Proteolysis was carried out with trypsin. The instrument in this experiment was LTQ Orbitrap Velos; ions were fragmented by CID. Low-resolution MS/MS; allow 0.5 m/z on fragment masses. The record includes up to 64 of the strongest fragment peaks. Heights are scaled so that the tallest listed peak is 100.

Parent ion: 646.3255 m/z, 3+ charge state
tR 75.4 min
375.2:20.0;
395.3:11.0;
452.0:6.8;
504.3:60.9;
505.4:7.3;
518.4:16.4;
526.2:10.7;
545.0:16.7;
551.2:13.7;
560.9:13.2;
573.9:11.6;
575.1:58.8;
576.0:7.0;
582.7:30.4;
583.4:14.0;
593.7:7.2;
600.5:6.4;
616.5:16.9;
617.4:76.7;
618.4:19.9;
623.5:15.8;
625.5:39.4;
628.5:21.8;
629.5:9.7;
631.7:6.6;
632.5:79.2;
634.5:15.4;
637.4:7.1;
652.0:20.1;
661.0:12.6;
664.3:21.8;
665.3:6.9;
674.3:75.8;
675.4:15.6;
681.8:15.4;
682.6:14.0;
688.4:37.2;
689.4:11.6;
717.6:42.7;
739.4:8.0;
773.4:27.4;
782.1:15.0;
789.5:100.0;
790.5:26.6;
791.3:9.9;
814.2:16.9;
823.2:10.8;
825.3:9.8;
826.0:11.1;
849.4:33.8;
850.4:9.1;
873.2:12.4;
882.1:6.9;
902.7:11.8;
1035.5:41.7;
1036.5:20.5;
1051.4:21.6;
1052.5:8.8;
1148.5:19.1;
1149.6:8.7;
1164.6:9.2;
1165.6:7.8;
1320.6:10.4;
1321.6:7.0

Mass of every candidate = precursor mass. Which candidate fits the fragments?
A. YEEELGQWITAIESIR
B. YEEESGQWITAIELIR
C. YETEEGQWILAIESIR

Option A, YEEELGQWITAIESIR.

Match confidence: 99%
Labelled peaks: y(3) 375.2, y(4) 504.3, y(5) 617.4, y(6) 688.4, y(7) 789.5, y(7)++ 395.3, y(8) 902.7, y(8)++ 452.0, y(9)++ 545.0, y(11)++ 637.4, y(14)++ 823.2, b(4) 551.2, b(5) 664.3, b(7) 849.4, b(8) 1035.5, b(8)++ 518.4, b(9) 1148.5, b(9)++ 575.1, b(10)++ 625.5, b(11) 1320.6, b(11)++ 661.0, b(12)++ 717.6, b(13)++ 782.1, b(14)++ 825.3, b(15)++ 882.1, y(11)-H2O++ 628.5, b(10)-H2O++ 616.5, b(11)-H2O++ 652.0, b(15)-H2O++ 873.2, y(4) M+1 505.4, y(5) M+1 618.4, b(5) M+1 665.3, y(6) M+1 689.4, y(7) M+1 790.5, b(7) M+1 850.4, b(8) M+1 1036.5, b(9) M+1 1149.6, b(11) M+1 1321.6